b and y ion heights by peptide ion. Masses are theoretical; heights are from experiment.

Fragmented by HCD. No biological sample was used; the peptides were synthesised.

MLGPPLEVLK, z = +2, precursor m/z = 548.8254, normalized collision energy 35
147.113=7 <y1>
245.132=23 <b2>
260.197=4 <y2>
302.153=9 <b3>
349.726=3 <y6(2+)>
359.265=7 <y3>
398.252=32 <y7(2+)>
426.763=1 <y8(2+)>
488.308=14 <y4>
601.392=3 <y5>
698.445=44 <y6>
795.497=28 <y7>
852.519=100 <y8>
965.603=16 <y9>

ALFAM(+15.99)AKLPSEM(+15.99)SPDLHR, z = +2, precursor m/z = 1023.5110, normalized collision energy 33
175.119=26 <y1>
185.128=7 <b2>
332.197=31 <b3>
403.234=21 <b4>
425.262=37 <y3>
550.269=11 <b5>
621.307=18 <b6>
637.342=8 <y5>
749.401=19 <b7>
862.486=27 <b8>
1184.536=100 <y10>
1297.620=23 <y11>
1496.753=9 <y13>

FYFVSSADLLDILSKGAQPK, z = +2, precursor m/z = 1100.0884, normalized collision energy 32
147.113=10 <y1>
244.166=53 <y2>
311.139=100 <b2>
443.261=16 <y4>
458.207=75 <b3>
500.283=17 <y5>
557.276=9 <b4>
628.378=13 <y6>
715.410=31 <y7>
821.954=17 <y16(2+)>
828.494=27 <y8>
871.488=15 <y17(2+)>
917.404=11 <b8>
941.578=16 <y9>
945.023=13 <y18(2+)>
1056.605=33 <y10>
1169.689=27 <y11>
1282.773=17 <y12>
1397.800=27 <y13>
1468.837=10 <y14>
1642.901=41 <y16>

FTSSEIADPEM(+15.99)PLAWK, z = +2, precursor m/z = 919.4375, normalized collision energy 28
147.113=9 <y1>
249.123=14 <b2>
333.192=20 <y2>
336.155=4 <b3>
404.229=12 <y3>
552.230=24 <b5>
614.366=37 <y5>
665.314=12 <b6>
708.347=2 <y12(2+)>
736.351=7 <b7>
761.401=9 <y6>
851.378=13 <b8>
890.444=4 <y7>
987.497=100 <y8>
1102.524=47 <y9>
1173.561=69 <y10>
1224.509=3 <b11>
1286.645=27 <y11>
1415.688=7 <y12>
1502.720=4 <y13>
1505.683=4 <b14>
1589.752=6 <y14>

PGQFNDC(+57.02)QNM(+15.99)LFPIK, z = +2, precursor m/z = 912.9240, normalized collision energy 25
147.113=13 <y1>
283.140=25 <b3>
357.250=100 <y3>
430.208=9 <b4>
504.318=21 <y4>
544.251=6 <b5>
617.402=5 <y5>
659.278=18 <b6>
764.438=2 <y6>
771.858=3 <y12(2+)>
835.887=5 <y13(2+)>
864.398=2 <y14(2+)>
878.480=6 <y7>
947.368=2 <b8>
1006.539=2 <y8>
1061.411=2 <b9>
1166.570=17 <y9>
1208.446=5 <b10>
1281.597=15 <y10>
1321.530=12 <b11>
1395.640=16 <y11>
1468.598=37 <b12>
1542.708=15 <y12>
1678.735=5 <b14>

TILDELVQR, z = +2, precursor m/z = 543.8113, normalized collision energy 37
175.119=17 <y1>
215.139=39 <b2>
303.178=8 <y2>
328.223=1 <b3>
402.246=12 <y3>
436.745=1 <y7(2+)>
443.250=3 <b4>
515.330=21 <y4>
572.293=1 <b5>
644.373=48 <y5>
759.400=49 <y6>
872.484=100 <y7>
985.568=1 <y8>

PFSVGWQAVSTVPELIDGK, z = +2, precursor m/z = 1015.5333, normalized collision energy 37
147.113=6 <y1>
204.134=28 <y2>
245.128=34 <b2>
319.161=40 <y3>
332.160=48 <b3>
431.229=5 <b4>
432.245=22 <y4>
488.250=7 <b5>
545.329=19 <y5>
674.330=9 <b6>
771.425=100 <y7>
802.388=6 <b7>
870.493=8 <y8>
873.425=8 <b8>
971.541=6 <y9>
972.494=5 <b9>
1058.573=13 <y10>
1157.641=6 <y11>
1228.678=5 <y12>

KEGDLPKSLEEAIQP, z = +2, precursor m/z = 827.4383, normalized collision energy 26
116.071=9 <y1>
244.129=12 <y2>
430.193=6 <b4>
543.277=19 <b5>
549.295=3 <b10(2+)>
613.817=5 <b11(2+)>
640.330=5 <b6>
649.335=19 <b12(2+)>
705.877=30 <b13(2+)>
768.425=5 <b7>
769.907=100 <b14(2+)>
968.541=4 <b9>
1097.584=4 <b10>
1111.599=3 <y10>
1226.626=4 <b11>
1297.663=5 <b12>
1410.747=15 <b13>